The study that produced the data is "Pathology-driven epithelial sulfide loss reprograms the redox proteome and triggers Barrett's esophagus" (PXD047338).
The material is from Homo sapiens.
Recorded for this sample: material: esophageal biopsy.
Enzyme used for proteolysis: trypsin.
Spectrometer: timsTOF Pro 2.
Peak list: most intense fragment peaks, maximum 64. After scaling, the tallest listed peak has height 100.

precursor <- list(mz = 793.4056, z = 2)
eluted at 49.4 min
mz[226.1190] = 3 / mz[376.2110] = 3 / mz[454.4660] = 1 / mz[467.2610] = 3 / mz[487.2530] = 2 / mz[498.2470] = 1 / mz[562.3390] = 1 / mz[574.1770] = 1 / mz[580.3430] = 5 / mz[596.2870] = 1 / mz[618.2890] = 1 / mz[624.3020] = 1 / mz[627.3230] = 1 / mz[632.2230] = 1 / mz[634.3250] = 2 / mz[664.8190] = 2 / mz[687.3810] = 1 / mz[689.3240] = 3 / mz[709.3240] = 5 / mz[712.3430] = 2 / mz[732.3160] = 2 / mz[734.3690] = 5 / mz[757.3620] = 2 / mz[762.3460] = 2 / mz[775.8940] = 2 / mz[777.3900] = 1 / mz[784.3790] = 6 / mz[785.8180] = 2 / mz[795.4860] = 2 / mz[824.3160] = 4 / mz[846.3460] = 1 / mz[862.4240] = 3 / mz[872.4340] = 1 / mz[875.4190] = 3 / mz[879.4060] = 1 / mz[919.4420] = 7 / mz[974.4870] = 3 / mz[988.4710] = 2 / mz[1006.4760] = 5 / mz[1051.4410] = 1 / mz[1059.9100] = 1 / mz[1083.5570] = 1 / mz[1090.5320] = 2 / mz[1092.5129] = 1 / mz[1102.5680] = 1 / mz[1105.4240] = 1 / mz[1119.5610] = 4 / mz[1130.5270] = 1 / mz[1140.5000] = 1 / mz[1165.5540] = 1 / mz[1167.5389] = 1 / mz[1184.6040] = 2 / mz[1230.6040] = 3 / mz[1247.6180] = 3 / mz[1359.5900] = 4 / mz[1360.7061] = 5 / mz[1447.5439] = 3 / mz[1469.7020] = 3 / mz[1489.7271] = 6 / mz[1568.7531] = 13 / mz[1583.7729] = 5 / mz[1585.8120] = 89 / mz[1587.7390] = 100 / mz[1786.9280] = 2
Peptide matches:
1. PQIQLSGQTEQTQK | 90%
Mods: none
Error: -8.9 ppm
Explained intensity: 40%
Bond coverage: 7 of 13
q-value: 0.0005
Protein match: Cornulin (CRNN, Q9UBG3)
Specificity: one end was not made by the enzyme
What each peak is: 226.1190: b(2)+, 467.2610: b(4)+, 487.2530: y(4)-NH3+, 562.3390: b(5)-H2O+, 580.3430: b(5)+, 734.3690: y(6)+, 862.4240: y(7)+, 919.4420: y(8)+, 988.4710: y(9)-H2O+, 1006.4760: y(9)+, 1119.5610: y(10)+, 1230.6040: y(11)-NH3+, 1247.6180: y(11)+, 1360.7061: y(12)+, 1585.8120: precursor+